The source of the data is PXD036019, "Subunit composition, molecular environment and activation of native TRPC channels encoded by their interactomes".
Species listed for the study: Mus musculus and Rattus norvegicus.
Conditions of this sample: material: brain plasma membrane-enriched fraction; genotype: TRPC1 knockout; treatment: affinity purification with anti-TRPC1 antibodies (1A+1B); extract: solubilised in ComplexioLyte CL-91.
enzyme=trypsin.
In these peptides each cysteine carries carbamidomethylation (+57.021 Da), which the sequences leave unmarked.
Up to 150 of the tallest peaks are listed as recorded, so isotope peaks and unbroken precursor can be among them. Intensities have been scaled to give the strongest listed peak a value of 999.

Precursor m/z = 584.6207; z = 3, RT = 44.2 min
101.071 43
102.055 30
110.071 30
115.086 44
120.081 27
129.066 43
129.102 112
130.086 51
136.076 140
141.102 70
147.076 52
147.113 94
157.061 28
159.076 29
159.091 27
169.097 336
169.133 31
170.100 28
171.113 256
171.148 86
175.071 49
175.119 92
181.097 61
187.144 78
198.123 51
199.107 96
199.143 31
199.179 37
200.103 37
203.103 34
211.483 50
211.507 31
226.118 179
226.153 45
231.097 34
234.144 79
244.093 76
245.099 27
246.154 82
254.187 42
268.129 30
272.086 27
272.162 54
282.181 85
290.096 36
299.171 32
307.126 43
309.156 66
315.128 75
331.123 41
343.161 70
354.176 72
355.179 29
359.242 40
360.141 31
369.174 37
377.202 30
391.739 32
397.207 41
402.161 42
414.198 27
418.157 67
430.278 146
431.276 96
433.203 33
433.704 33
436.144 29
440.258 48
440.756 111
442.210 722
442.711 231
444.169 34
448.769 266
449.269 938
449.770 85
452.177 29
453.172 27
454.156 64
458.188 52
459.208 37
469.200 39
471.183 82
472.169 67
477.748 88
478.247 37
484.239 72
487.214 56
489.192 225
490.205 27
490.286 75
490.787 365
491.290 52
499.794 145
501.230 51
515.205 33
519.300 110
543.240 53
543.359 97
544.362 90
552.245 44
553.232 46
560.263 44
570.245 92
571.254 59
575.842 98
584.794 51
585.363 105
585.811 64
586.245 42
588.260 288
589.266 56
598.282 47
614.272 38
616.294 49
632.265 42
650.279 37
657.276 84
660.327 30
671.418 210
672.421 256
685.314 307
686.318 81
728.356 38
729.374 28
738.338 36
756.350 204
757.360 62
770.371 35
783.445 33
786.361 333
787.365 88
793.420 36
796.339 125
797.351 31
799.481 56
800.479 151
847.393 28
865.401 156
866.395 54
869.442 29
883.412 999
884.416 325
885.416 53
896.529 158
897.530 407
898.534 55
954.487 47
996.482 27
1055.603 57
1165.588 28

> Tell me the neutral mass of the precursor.
M = (m/z − 1.00728) × 3 = 1750.840 Da.

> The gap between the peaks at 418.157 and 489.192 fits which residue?
The peaks are 71.035 apart, matching alanine (A) with residue mass 71.037.

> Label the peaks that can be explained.
883.412 is y8, 442.210 is y8²⁺, 786.361 is y7, 884.416 is y8+i, 685.314 is b7, 588.260 is b6, 442.711 is y8²⁺+i, 489.192 is b5, 756.350 is b8, 865.401 is y8-H2O, 136.076 is imm. Y, 129.102 is y1-H2O, 199.107 is y3²⁺, 147.113 is y1, 570.245 is b6-H2O, 787.365 is y7+i, 282.181 is internal PAI, 471.183 is b5-H2O, 686.318 is b7+i, 234.144 is y2, 315.128 is internal DQA, 484.239 is y4, 343.161 is y6²⁺, 418.157 is b4, 472.169 is b5-NH3, 757.360 is b8+i, 571.254 is b6-H2O+i, 487.214 is internal PTSNS, 589.266 is b6+i, 866.395 is y8-H2O+i, 885.416 is y8+2i, 147.076 is a2, 130.086 is y1-NH3, 175.071 is b2, 598.282 is y5, 560.263 is a6, 101.071 is imm. Q, 402.161 is internal SDQA, 331.123 is internal SDQ, 397.207 is y3, 728.356 is a8, 650.279 is internal PTSNSY, 738.338 is b8-H2O, 290.096 is b3, 433.203 is y8-H2O²⁺, 433.704 is y8-H2O²⁺+i, 299.171 is internal QAV, 869.442 is b9, 452.177 is internal SNSY, 157.061 is b2-H2O, 414.198 is internal DQAV, 272.086 is b3-H2O

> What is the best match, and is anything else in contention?
1. SSDQAVPAIPTSNSYSK (0.99)

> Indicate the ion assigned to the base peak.
That peak, m/z 883.412, is y8: the last 8 residues (PTSNSYSK), charge 1+.

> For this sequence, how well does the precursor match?
Using the theoretical m/z of 584.6197, one obtains an error of +1.7 ppm.

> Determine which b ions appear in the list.
b2, b3, b4, b5, b6, b7, b8 and b9.